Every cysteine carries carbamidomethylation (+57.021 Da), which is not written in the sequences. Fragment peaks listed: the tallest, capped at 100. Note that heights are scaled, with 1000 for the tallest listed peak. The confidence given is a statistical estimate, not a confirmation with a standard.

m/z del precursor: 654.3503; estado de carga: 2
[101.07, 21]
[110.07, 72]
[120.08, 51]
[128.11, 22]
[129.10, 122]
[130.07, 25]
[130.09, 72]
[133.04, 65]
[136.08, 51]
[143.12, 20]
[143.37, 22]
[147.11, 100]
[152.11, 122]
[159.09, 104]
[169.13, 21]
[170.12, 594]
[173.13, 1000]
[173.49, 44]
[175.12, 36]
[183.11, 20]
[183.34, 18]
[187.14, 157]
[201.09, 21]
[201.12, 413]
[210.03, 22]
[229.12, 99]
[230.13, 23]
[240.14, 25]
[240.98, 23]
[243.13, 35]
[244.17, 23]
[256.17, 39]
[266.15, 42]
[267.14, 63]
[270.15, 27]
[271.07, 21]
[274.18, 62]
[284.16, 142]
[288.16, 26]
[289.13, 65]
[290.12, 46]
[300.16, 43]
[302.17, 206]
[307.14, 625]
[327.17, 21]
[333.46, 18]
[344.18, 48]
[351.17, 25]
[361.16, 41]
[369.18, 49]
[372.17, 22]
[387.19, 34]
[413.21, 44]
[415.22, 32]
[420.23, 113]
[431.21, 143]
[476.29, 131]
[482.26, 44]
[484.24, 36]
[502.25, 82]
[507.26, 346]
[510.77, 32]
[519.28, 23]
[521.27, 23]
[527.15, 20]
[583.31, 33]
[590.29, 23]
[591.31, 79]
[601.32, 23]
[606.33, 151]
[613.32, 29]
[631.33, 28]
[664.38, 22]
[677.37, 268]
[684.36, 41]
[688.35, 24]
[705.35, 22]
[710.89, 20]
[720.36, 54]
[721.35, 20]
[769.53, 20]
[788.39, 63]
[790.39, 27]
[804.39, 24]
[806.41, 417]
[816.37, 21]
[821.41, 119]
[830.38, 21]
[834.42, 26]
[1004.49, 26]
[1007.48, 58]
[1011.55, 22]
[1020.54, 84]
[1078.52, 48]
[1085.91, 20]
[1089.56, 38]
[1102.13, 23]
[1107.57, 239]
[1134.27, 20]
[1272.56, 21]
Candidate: SLSK[hydroxyisobutyryl]EAVSICK 90%
Calculated mass: 1306.6803 Da
Precursor error: +4.4 ppm
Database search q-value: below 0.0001
Taxon: Mus musculus
Observed mass: 1306.686 Da
Order not fixed by the main ion series: S1-L2
Peak annotations:
* 129.10 = y1-H2O
* 130.09 = y1-NH3
* 133.04 = C(cam) immonium
* 147.11 = y1
* 173.13 = a2
* 183.11 = b2-H2O
* 201.09 = int EA
* 201.12 = b2
* 270.15 = b3-H2O
* 274.18 = int SK[hydroxyisobutyryl]-CO
* 284.16 = int SK[hydroxyisobutyryl]-H2O
* 288.16 = b3
* 289.13 = y2-H2O
* 290.12 = y2-NH3
* 300.16 = int EAV
* 302.17 = int SK[hydroxyisobutyryl]
* 307.14 = y2
* 344.18 = int K[hydroxyisobutyryl]E
* 361.16 = int SIC
* 387.19 = int EAVS
* 413.21 = int SK[hydroxyisobutyryl]E-H2O
* 415.22 = int K[hydroxyisobutyryl]EA
* 420.23 = y3
* 431.21 = int SK[hydroxyisobutyryl]E
* 502.25 = int SK[hydroxyisobutyryl]EA
* 507.26 = y4
* 510.77 = y8++
* 606.33 = y5
* 613.32 = b5-H2O
* 631.33 = b5
* 677.37 = y6
* 684.36 = b6-H2O
* 788.39 = y7-H2O
* 806.41 = y7
* 1020.54 = y8
* 1089.56 = y9-H2O
* 1107.57 = y9

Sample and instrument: The sample analysed here came from Mus musculus. Brain tissue lysed in 8 M urea, reduced, alkylated, trypsin digested; lactylpeptides enriched with pan anti-lactyllysine antibody beads; nanoLC (EASY-nLC 1000, 15 cm C18) on Q Exactive Plus, DDA top 12. Proteins were cut into peptides with trypsin. The instrument in this experiment was Q Exactive Plus; ions were fragmented by HCD.